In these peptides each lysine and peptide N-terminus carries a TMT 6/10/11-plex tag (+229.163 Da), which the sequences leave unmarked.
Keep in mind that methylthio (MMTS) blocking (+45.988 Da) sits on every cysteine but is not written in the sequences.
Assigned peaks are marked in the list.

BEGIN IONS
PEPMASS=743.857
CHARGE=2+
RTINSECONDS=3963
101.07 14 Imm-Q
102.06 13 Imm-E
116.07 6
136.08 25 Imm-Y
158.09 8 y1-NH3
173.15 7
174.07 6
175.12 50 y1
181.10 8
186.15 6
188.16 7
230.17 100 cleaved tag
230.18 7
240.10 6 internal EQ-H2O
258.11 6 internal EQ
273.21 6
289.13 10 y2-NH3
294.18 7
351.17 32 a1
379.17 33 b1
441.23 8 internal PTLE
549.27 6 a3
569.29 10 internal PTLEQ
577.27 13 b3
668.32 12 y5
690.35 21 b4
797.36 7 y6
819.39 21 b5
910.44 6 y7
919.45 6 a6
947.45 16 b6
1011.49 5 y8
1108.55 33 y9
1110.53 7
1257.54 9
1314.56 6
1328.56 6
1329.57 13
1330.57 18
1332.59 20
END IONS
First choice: CPTLEQYAMR, 99%
Mods: only the fixed ones
Bond coverage: 7 of 9
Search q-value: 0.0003
From protein: T-complex protein 1 subunit epsilon (CCT5, G1TMS5)
Precursor neutral mass: 1485.699 Da

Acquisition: The sample derives from Oryctolagus cuniculus. The study tests whether microflow LC-MS/MS can replace nanoflow LC-MS/MS for deep TMT-based proteomics, applied to rabbit left ventricular myocardium from severe daunorubicin-induced cardiomyopathy. Three daunorubicin-treated and three saline control rabbits were TMT-labelled, pooled, and analysed after 1D or 2D (high-pH fractionation) separation. Experimental condition: strain: New Zealand White; material: left ventricular myocardium; tmt channels: daunorubicin-treated and saline control, 3 animals each. Digestion: trypsin. Acquisition details: instrument Q Exactive, fragmentation HCD.